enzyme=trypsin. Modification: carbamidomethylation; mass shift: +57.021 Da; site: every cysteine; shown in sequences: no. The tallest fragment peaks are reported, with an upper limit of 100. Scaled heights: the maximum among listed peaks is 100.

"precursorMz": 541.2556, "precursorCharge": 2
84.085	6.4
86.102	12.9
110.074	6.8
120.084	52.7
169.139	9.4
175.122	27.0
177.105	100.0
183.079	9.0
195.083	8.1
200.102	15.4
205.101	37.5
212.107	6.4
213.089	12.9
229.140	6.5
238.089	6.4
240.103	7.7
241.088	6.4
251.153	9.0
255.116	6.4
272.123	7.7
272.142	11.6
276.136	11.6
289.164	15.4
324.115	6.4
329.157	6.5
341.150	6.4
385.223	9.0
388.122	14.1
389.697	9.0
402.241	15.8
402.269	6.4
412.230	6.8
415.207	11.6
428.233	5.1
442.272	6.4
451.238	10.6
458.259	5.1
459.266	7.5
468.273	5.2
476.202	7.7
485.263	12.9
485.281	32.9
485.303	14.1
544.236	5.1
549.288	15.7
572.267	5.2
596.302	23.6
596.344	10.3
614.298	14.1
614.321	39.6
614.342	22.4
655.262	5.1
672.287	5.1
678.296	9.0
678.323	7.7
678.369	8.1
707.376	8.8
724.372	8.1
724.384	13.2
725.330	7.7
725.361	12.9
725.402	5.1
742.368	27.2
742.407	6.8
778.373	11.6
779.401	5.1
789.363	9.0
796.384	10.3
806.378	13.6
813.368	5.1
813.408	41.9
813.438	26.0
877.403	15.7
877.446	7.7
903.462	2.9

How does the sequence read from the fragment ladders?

The precursor at m/z 541.2556, charge 2+, has a neutral mass of 1080.497 Da.

y series, C-terminal end first, starting from the mass of water plus a proton (19.018):
y1 175.122: +156.104 = R
y2 289.164: +114.042 = N
y3 402.241: +113.077 = L/I
y4 549.288: +147.047 = M(+15.99)
y5 678.323: +129.035 = E
y6 806.378: +128.055 = Q
y7 877.403: +71.025 = A
Mass difference, last y ion to MH+: 204.10 = a gap that could be F + G

b series, read from the N-terminus, starting from a proton (1.007):
b2 205.101: +204.094 = a gap that could be F + G
b3 276.136: +71.035 = A

Result: (204.094 Da)AQEM[+15.9949]LNR, incomplete where a mass is shown. Mass does not tell L from I, so L stands for either.

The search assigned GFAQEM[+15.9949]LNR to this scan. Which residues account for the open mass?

204.094: GF, 204.090 by calculation
Calculated mass 1080.502 Da; observed 1080.497 Da.

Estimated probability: 99%
Matched peaks:
F immonium: 120.084
y1: 175.122
a2: 177.105
b2: 205.101
y2-17: 272.142
b3: 276.136
y2: 289.164
y3-17: 385.223
y3: 402.241
y4: 549.288
y5: 678.323
y6-17: 789.363
y6: 806.378
y7: 877.403